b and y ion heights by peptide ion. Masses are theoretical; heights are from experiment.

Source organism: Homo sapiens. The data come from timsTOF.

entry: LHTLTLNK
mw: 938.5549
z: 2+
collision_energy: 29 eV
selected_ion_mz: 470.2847
peak_list:
  251.15: 21  # b2+
  352.20: 51  # b3+
  465.28: 16  # b4+
  475.29: 28  # y4+
  566.33: 29  # b5+
  588.37: 11  # y5+
  679.41: 9  # b6+
  689.42: 100  # y6+
  826.48: 19  # y7+

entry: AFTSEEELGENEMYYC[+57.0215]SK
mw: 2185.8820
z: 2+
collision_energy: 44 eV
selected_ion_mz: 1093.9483
peak_list:
  394.18: 42  # y3+
  536.24: 53  # b5+
  557.24: 64  # y4+
  665.28: 62  # b6+
  720.30: 100  # y5+
  794.32: 19  # b7+
  851.34: 41  # y6+
  907.40: 52  # b8+
  980.39: 34  # y7+
  1093.47: 55  # b10+
  1094.43: 29  # y8+
  1280.49: 23  # y10+
  1336.55: 18  # b12+
  1393.58: 49  # y11+
  1651.66: 42  # y13+

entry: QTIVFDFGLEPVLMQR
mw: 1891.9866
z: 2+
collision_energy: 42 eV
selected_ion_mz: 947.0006
peak_list:
  230.11: 40  # b2+
  343.20: 77  # b3+
  434.22: 58  # y3+
  442.27: 36  # b4+
  547.30: 30  # y4+
  589.33: 36  # b5+
  646.37: 13  # y5+
  704.36: 34  # b6+
  743.42: 100  # y6+
  851.43: 24  # b7+
  872.47: 51  # y7+
  908.45: 11  # b8+
  985.55: 17  # y8+
  1021.54: 19  # b9+
  1042.57: 21  # y9+
  1150.58: 30  # b10+
  1189.64: 11  # y10+
  1247.63: 19  # b11+
  1304.67: 23  # y11+
  1451.74: 14  # y12+
  1550.80: 15  # y13+

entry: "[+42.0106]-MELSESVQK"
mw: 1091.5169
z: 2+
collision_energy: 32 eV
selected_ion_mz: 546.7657
peak_list:
  275.17: 22  # y2+
  303.10: 37  # b2+
  374.24: 20  # y3+
  416.18: 17  # b3+
  461.27: 28  # y4+
  590.31: 15  # y5+
  677.35: 100  # y6+
  790.43: 24  # y7+
  919.47: 27  # y8+

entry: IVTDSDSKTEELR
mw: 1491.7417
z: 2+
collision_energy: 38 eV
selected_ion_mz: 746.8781
peak_list:
  288.20: 100  # y2+
  314.21: 34  # b3+
  417.25: 52  # y3+
  429.23: 91  # b4+
  516.27: 82  # b5+
  546.29: 33  # y4+
  631.29: 60  # b6+
  647.34: 64  # y5+
  718.33: 29  # b7+
  775.43: 64  # y6+
  846.42: 73  # b8+
  862.46: 84  # y7+
  947.47: 56  # b9+
  977.49: 54  # y8+
  1064.52: 45  # y9+
  1076.51: 28  # b10+
  1179.55: 27  # y10+
  1205.55: 54  # b11+
  1280.60: 61  # y11+

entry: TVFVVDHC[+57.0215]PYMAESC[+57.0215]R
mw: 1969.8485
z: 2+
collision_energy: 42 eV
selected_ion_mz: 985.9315
peak_list:
  348.19: 47  # b3+
  422.18: 100  # y3+
  447.26: 95  # b4+
  622.26: 82  # y5+
  661.36: 37  # b6+
  1173.45: 63  # y9+
  1524.60: 19  # y12+

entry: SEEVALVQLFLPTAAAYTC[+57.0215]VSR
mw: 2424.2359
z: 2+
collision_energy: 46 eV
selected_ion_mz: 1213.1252
peak_list:
  262.15: 22  # y2+
  516.23: 41  # b5+
  521.25: 18  # y4+
  629.31: 17  # b6+
  728.38: 100  # b7+
  785.36: 20  # y6+
  856.40: 24  # y7+
  856.44: 29  # b8+
  927.44: 19  # y8+
  969.53: 50  # b9+
  1099.52: 26  # y10+
  1116.59: 21  # b10+
  1196.57: 24  # y11+
  1229.68: 30  # b11+
  1309.66: 34  # y12+
  1456.73: 14  # y13+
  1569.81: 15  # y14+
  1569.85: 12  # b15+
  1697.87: 24  # y15+